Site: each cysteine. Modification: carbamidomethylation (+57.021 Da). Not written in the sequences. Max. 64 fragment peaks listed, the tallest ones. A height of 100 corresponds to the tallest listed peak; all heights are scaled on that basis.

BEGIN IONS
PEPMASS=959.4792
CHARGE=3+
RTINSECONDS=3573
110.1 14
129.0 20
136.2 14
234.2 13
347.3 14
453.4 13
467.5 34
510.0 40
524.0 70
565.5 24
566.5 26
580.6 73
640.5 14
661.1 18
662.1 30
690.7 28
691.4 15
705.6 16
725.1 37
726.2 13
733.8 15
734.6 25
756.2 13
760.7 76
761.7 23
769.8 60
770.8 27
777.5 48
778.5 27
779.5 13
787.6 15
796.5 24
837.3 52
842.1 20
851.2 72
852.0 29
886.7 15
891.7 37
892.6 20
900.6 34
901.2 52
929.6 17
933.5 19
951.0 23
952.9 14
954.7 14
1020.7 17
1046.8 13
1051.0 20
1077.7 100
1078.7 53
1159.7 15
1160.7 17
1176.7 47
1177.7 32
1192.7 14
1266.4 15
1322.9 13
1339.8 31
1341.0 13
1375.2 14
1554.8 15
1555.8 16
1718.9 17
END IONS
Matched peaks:
  110.1 immonium H
  136.2 immonium Y
  234.2 y2
  347.3 y3
  467.5 b8(2+)
  524.0 b9(2+)
  565.5 y5
  580.6 b10(2+)
  662.1 b11(2+)
  690.7 b12(2+)
  725.1 b13-18(2+)
  760.7 b14-18(2+)
  769.8 b14(2+)
  777.5 y7
  796.5 b7
  842.1 b15-18(2+)
  851.2 b15(2+)
  891.7 y8 or b16-18(2+)
  900.6 b16(2+)
  933.5 b8
  1020.7 y9
  1046.8 b9
  1077.7 y10
  1078.7 y10 isotope
  1159.7 b10
  1176.7 y11
  1177.7 y11 isotope
  1339.8 y12
  1341.0 y12 isotope
  1554.8 y15
  1555.8 y15 isotope
Putative peptide: KSVTENHHLIYGSAYVGENPDAFISK
P(correct): 0.50
Could also be: KSVTENHHLIYGSAYVGENPDAFLSK (0.50)
Neutral mass: 2875.416 Da

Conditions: Sample species: Toxoplasma gondii. Peptides were generated by digestion with trypsin. Which instrument? Orbitrap Eclipse. Fragment m/z values are accurate only to about 0.5.